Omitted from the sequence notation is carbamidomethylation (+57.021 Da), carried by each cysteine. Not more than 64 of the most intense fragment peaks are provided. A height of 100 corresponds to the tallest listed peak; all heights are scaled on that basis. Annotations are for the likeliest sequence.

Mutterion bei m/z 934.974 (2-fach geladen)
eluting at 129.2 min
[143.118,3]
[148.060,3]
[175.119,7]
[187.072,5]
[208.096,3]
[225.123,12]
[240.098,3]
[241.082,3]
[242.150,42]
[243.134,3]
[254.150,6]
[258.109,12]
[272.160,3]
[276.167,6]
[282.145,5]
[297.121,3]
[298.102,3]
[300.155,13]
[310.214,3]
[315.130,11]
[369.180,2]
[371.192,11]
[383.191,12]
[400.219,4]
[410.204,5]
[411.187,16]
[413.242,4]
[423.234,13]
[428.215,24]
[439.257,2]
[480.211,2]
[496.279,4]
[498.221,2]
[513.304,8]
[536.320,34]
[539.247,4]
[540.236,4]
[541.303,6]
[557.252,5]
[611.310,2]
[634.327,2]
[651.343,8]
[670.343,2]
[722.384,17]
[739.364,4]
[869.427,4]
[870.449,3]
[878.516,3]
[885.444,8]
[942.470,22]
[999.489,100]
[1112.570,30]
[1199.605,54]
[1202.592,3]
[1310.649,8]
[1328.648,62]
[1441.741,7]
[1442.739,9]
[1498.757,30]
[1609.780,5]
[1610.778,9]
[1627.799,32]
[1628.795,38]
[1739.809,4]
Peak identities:
  175.119 y1+
  276.167 y2+
  423.234 y3+
  536.320 y4+
  651.343 y5+
  722.384 y6+
  885.444 y7+
  942.470 y8+
  999.489 y9+
  1112.570 y10+
  1199.605 y11+
  1328.648 y12+
  1441.741 y13+
  1498.757 y14+
  1627.799 y15+
  242.150 b2+
  371.192 b3+
  428.215 b4+
  541.303 b5+
  670.343 b6+
  870.449 b8+
  1310.649 y12-H2O+
  1609.780 y15-H2O+
  1610.778 y15-NH3+
  869.427 y16-H2O++
  225.123 b2-NH3+
  410.204 b4-H2O+
  411.187 b4-NH3+
  739.364 b7-H2O+
  400.219 a4+
  513.304 a5+
  187.072 internal EG
  240.098 internal QE-H2O
  243.134 internal IE
  258.109 internal QE
  282.145 internal EGI-H2O
  297.121 internal QEG-H2O
  300.155 internal EGI
  315.130 internal QEG
  1442.739 y13+ M+1
  1628.795 y15+ M+1
Match: IQEGIESLGGYADIFTR
Probability: 0.99
Modified residues: none
Formula: C83H129N21O28
Monoisotopic mass: 1867.9316 Da

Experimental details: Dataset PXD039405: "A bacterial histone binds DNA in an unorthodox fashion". Conditions of this sample: organism: Bdellovibrio bacteriovorus; material: cells; extract: whole cell extract; method: Q Exactive, HCD, 120 min gradient. Enzyme used for proteolysis: trypsin. How were the ions fragmented? By HCD.